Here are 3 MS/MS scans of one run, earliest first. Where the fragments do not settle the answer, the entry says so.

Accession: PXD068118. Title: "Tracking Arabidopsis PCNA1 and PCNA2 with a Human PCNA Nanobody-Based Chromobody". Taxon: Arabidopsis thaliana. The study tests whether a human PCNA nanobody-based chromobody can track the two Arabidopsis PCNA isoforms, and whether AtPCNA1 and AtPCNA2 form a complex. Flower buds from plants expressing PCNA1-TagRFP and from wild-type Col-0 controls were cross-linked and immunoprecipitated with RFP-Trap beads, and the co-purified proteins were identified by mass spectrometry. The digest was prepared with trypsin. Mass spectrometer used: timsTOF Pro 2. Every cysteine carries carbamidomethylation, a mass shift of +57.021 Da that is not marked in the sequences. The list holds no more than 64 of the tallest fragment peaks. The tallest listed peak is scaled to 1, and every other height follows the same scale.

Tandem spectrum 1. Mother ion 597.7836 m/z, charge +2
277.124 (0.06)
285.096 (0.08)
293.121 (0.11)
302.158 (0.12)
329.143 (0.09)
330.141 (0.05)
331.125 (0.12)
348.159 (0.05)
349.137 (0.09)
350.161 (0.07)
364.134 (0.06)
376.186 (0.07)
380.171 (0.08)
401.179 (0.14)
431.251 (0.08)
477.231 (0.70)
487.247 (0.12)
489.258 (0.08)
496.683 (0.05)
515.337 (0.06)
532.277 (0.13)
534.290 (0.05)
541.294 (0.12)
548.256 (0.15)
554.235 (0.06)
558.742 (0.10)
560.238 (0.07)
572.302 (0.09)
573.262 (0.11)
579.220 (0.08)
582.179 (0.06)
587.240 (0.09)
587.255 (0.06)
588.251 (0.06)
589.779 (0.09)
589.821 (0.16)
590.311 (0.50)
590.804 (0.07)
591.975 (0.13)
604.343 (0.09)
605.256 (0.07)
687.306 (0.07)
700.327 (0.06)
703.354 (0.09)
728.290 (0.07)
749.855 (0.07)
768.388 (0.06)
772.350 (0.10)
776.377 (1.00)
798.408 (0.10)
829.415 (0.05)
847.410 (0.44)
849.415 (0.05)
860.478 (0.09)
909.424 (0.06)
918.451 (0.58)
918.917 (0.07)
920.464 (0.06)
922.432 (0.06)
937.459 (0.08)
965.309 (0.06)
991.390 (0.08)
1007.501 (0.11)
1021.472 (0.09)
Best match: EFAAN[Deamidated]AITGDGK
Confidence: 95%
Chemical formula: C51H79N13O20 | Precursor mass error: -3.2 ppm | Explained intensity: 51% | Precursor neutral mass: 1193.553 Da
Explained peaks: 329.143 is internal AAN[Deamidated]A; 330.141 is b3-H2O; 331.125 is internal TGDG; 348.159 is b3; 376.186 is y4; 401.179 is b4-H2O; 477.231 is y5; 572.302 is y6-H2O; 587.240 is b6-H2O; 590.311 is y6; 605.256 is b6; 700.327 is b7-H2O; 776.377 is y8; 829.415 is y9-H2O; 847.410 is y9; 918.451 is y10

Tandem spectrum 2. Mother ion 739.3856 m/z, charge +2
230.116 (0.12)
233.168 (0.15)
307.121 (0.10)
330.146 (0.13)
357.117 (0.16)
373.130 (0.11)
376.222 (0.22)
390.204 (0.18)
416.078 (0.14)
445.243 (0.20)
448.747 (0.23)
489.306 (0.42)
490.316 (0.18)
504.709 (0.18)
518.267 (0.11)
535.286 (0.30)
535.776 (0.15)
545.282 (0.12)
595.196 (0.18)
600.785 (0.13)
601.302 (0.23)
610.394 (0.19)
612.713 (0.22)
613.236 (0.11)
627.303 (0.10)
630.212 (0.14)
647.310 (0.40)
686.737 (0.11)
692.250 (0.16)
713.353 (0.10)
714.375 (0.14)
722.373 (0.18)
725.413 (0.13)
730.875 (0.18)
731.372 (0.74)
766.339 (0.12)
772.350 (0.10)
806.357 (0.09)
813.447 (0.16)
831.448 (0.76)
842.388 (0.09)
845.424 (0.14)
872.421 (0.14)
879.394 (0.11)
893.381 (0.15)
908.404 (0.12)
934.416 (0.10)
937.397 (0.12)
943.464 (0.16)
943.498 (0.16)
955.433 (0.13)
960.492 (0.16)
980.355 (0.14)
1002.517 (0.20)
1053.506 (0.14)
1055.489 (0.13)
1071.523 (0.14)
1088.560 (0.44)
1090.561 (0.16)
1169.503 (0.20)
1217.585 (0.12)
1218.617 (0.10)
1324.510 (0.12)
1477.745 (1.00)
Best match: FLEQQ[Deamidated]N[Deamidated]QVLQTK
Confidence: 55%
Next best: FLEQQ[Deamidated]NQ[Deamidated]VLQTK - 40%
The fragments leave the site open.
Precursor neutral mass: 1476.757 Da
Explained peaks for the first candidate: 233.168 is a2; 376.222 is y3; 390.204 is b3; 489.306 is y4; 518.267 is b4; 535.776 is y9-H2O^2; 600.785 is y10-NH3^2; 647.310 is b5; 730.875 is prec-NH3^2; 813.447 is y7-H2O; 831.448 is y7; 943.464 is y8-NH3; 960.492 is y8; 1071.523 is y9-NH3; 1088.560 is y9; 1217.585 is y10

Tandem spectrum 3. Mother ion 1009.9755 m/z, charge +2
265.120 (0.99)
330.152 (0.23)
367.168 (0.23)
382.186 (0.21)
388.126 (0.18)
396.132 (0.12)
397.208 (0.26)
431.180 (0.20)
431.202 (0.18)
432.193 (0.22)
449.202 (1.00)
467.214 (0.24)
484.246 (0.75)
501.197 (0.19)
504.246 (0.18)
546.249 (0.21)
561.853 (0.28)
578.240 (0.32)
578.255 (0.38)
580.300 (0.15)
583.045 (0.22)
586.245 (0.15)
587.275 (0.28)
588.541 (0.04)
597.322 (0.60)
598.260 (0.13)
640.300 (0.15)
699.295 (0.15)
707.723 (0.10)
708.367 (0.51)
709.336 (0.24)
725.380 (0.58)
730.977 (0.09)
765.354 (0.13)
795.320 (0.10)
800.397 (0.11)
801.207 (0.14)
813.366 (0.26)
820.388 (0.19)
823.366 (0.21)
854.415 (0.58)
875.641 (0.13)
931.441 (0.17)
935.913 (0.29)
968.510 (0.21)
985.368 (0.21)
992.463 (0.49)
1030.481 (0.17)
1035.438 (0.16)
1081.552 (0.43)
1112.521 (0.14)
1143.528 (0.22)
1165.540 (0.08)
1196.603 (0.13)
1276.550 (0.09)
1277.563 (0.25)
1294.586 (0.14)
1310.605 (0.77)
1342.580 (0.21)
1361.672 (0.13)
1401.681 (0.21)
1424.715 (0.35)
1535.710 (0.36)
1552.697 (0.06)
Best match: ELTTEIDNNIEQISSYK and a sodium ion in place of a proton (+21.982 Da), position not fixed by the fragments
Confidence: 90%
Precursor neutral mass: 2017.936 Da
Explained peaks: 265.120 is b2; 397.208 is y3; 449.202 is b4-H2O; 467.214 is b4; 484.246 is y4; 578.240 is b5-H2O; 580.300 is y5-NH3; 597.322 is y5; 708.367 is y6-NH3; 709.336 is b6; 725.380 is y6; 854.415 is y7; 1035.438 is b9-NH3; 1081.552 is y9; 1165.540 is b10; 1276.550 is b11-H2O; 1277.563 is b11-NH3; 1294.586 is b11; 1310.605 is y11; 1535.710 is b13